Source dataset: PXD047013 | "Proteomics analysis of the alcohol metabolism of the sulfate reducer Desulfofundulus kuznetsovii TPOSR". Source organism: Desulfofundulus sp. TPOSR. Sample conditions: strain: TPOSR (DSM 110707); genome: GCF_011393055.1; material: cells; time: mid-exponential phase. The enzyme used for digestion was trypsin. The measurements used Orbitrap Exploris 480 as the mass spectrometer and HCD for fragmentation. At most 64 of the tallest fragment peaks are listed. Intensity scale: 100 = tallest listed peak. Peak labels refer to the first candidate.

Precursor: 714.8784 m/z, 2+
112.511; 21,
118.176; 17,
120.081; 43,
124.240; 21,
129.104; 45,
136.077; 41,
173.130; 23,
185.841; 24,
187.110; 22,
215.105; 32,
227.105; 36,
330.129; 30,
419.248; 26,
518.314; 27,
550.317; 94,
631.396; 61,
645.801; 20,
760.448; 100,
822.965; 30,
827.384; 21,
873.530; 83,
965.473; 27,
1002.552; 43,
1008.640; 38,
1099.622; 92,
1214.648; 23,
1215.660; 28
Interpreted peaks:
mz,ion
419.248,y3 +LMR
518.314,y4 +V
631.396,y5 +I
760.448,y6 +E
873.530,y7 +L
1002.552,y8 +E
1099.622,y9 +P
550.317,y9^2+
1214.648,y10 +D
215.105,b2 +VD
330.129,b3 +D
187.110,a2
227.105,internal-PE
1215.660,y10 13C
Peptide: VDDPELEIVLMR
Confidence: 99%
Modifications: none; Theoretical neutral mass: 1427.7330 Da; Precursor mass error: +6.5 ppm; Matched intensity: 65%; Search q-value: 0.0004; Protein: ATP phosphoribosyltransferase (hisG, A0A1M6IHE6); Position in protein: 38-49; Precursor neutral mass: 1427.742 Da; Peptide ends: one end was not made by the enzyme; Order not fixed by the main ion series: V1-D2, L10-R12